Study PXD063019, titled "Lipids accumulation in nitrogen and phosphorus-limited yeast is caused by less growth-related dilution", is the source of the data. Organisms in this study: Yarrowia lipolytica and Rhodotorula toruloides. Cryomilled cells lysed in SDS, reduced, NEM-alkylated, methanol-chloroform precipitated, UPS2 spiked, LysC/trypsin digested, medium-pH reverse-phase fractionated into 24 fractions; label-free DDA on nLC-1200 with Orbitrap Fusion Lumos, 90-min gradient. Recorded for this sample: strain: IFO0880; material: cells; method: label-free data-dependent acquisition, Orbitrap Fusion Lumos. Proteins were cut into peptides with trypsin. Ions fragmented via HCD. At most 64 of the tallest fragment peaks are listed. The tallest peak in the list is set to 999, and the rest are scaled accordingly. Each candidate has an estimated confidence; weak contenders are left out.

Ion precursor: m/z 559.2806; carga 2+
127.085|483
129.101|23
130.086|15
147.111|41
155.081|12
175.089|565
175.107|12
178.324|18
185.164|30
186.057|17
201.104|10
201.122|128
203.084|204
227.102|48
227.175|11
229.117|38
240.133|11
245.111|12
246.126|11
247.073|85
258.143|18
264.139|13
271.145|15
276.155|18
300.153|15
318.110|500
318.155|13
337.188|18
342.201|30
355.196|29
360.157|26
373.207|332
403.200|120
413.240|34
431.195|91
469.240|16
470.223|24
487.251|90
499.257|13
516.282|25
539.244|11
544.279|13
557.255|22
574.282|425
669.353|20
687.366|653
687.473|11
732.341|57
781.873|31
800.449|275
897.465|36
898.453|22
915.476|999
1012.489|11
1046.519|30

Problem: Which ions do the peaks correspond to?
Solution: 915.476: y8, 687.366: y6, 175.089: a2, 318.110: b3, 574.282: y5, 373.207: y3, 800.449: y7, 203.084: b2, 201.122: internal LS, 403.200: a4, 431.195: b4, 487.251: y4, 247.073: internal MD, 227.102: internal PE, 147.111: y1, 229.117: internal DI, 897.465: y8-H2O, 1046.519: y9, 342.201: internal DIL, 355.196: y3-H2O, 360.157: internal MDI, 516.282: a5, 470.223: y4-NH3, 129.101: y1-H2O, 898.453: y8-NH3, 557.255: y5-NH3, 669.353: y6-H2O, 258.143: y2-H2O, 276.155: y2, 469.240: y4-H2O, 130.086: y1-NH3, 544.279: b5, 227.175: internal IL

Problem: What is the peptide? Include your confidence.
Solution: AMDILSNPEK (0.99)

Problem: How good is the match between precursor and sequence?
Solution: The theoretical value, m/z 559.2815, yields a relative error of -1.7 ppm.